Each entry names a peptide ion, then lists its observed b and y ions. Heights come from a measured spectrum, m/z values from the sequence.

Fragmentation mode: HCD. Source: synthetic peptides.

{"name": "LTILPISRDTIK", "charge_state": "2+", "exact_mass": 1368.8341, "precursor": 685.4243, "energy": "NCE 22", "productMz": [147.113, 215.139, 260.197, 328.223, 361.245, 441.307, 465.274, 521.816, 578.358, 628.882, 929.541, 1009.604, 1042.625, 1223.736], "ab": [142, 51, 43, 231, 54, 171, 184, 215, 235, 50, 999, 152, 149, 186], "assignment": ["y1", "b2", "y2", "b3", "y3", "b4", "y8 2+", "y9 2+", "y10 2+", "y11 2+", "y8", "b9", "y9", "b11"]}

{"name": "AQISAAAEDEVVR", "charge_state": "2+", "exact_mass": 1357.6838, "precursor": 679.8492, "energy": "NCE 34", "productMz": [175.119, 200.103, 274.187, 313.187, 373.256, 400.219, 471.256, 480.243, 502.298, 542.293, 617.325, 746.368, 817.405, 888.442, 959.479, 1046.511, 1159.595], "ab": [106, 999, 30, 89, 53, 26, 14, 4, 180, 11, 110, 134, 302, 393, 283, 770, 413], "assignment": ["y1", "b2", "y2", "b3", "y3", "b4", "b5", "y9 2+", "y4", "b6", "y5", "y6", "y7", "y8", "y9", "y10", "y11"]}

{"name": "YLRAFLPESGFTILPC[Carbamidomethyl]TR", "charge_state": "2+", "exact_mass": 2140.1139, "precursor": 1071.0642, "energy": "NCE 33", "productMz": [175.119, 276.167, 277.155, 433.256, 504.293, 533.250, 646.334, 651.361, 691.859, 759.418, 764.445, 932.991, 933.485, 989.533, 990.541, 1007.534, 1064.556, 1134.594, 1151.588, 1280.630, 1281.663, 1377.683, 1382.710, 1490.767, 1495.794, 1608.878, 1708.873], "ab": [333, 52, 92, 350, 96, 435, 214, 110, 95, 93, 393, 140, 122, 41, 319, 95, 86, 37, 393, 81, 38, 999, 76, 115, 138, 270, 88], "assignment": ["y1", "y2", "b2", "b3", "b4", "y4", "y5", "b5", "b12 2+", "y6", "b6", "y16 2+", "b16 2+", "y17 2+", "b8", "y8", "y9", "b10", "y10", "y11", "b11", "y12", "b12", "y13", "b13", "b14", "y15"]}